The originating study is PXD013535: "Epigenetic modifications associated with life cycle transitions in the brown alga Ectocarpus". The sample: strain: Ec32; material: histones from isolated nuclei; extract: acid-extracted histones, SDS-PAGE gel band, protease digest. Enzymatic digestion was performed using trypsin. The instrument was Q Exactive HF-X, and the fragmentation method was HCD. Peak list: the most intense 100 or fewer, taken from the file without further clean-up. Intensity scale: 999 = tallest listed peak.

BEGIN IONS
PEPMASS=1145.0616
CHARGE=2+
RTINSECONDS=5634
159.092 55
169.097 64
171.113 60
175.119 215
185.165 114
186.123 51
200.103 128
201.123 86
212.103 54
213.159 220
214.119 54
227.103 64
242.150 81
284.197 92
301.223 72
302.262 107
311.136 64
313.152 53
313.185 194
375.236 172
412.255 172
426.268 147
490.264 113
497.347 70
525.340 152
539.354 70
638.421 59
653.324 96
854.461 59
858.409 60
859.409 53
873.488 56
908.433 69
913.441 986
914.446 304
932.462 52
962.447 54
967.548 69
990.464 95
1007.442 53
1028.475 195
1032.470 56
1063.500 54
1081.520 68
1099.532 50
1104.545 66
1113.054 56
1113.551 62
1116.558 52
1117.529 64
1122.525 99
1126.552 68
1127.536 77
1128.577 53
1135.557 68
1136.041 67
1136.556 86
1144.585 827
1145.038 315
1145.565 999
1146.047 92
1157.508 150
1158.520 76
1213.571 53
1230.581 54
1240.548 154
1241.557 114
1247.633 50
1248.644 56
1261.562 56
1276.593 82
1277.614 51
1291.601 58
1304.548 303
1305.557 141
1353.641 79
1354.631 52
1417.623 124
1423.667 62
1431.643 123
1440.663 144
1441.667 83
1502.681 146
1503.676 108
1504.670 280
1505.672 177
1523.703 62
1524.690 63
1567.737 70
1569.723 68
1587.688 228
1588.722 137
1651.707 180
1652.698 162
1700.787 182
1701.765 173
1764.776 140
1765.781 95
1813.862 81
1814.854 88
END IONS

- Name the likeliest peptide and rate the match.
  VLAQLLM(ox)SIM(ox)EDPYYDSLR (99%)

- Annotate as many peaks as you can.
  y7 (913.441), y7 13C (914.446), y10 (1304.548), y12 (1504.670), b2 (213.159), y1 (175.119), y8 (1028.475), internal-LAQ (313.185), y14-CH4SO (1700.787), y13 (1651.707), y12 13C (1505.672), b4 (412.255), y3 (375.236), y13 13C (1652.698), y10-CH4SO (1240.548), b5 (525.340), y9 (1157.508), internal-LAQL (426.268), y12-CH4SO (1440.663), y10 13C (1305.557), y14 (1764.776), internal-AQ (200.103), y11 (1417.623), a2 (185.165), y10-CH4SO 13C (1241.557), y4 (490.264), y5 (653.324), y14 13C (1765.781), b3 (284.197), y15-CH4SO 13C (1814.854), internal-SI (201.123), y12-CH4SO 13C (1441.667), internal-QL (242.150), y15-CH4SO (1813.862), y11-CH4SO (1353.641), y9 13C (1158.520), a5 (497.347), b9-H2O (967.548), parent-H2O++ (1136.041), parent-CH4SO++ 13C (1113.551), b6 (638.421), parent-CH4SO++ (1113.054)

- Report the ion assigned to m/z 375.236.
  Ion y3 is the peak at m/z 375.236: the last 3 residues (SLR), charge 1+.

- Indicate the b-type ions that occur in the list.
  b2, b3, b4, b5 and b6.

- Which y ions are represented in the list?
  y1, y3, y4, y5, y7, y8, y9, y10, y11, y12, y13 and y14.

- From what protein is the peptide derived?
  Insulysin (Esi_0007_0230, D8LRX2), residues 610 to 628.